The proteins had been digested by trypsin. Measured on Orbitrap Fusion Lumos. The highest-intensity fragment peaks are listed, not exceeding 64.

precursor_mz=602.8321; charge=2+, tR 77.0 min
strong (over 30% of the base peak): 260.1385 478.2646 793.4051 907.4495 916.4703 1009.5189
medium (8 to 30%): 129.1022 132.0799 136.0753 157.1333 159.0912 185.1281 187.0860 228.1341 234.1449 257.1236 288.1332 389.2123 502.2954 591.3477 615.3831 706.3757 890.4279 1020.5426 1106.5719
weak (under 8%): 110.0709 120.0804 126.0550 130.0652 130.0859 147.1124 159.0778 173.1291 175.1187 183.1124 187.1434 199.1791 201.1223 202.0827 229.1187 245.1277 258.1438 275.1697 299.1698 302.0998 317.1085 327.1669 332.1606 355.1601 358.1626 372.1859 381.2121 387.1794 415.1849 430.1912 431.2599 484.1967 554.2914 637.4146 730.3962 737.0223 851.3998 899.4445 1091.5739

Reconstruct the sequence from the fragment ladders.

Precursor: m/z 602.8321; charge: 2+; neutral mass: 1203.650 Da.

The y series goes from the C-terminus, and its starting value is water plus a proton (19.018):
y1 147.1124: +128.0946 = K
y2 234.1449: +87.0325 = S
y3 381.2121: +147.0672 = F
y4 478.2646: +97.0525 = P
y5 591.3477: +113.0831 = L/I
y6 706.3757: +115.0280 = D
y7 793.4051: +87.0294 = S
y8 907.4495: +114.0444 = N
y9 1020.5426: +113.0931 = L/I
y10 1091.5739: +71.0313 = A
Spacing between the final y ion and MH+: 113.08 = L/I

Match = LALNSDIPFSK, mass (calc.) = 1203.650 Da. The mass differences alone cannot distinguish L from I.

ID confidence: 99%
Interpreted peaks: y1 = 147.1124, y2 = 234.1449, y3 = 381.2121, y4 = 478.2646, y5 = 591.3477, y6 = 706.3757, y7 = 793.4051, y8 = 907.4495, y9 = 1020.5426, y10 = 1091.5739, b2 = 185.1281, y1-H2O = 129.1022, y1-NH3 = 130.0859, y8-NH3 = 890.4279, a2 = 157.1333, internal DI-CO = 201.1223, internal NS = 202.0827, internal LN = 228.1341, internal DI = 229.1187, internal PF = 245.1277, internal ALN = 299.1698, internal NSD = 317.1085, internal PFS = 332.1606, internal LNSD = 430.1912, F immonium = 120.0804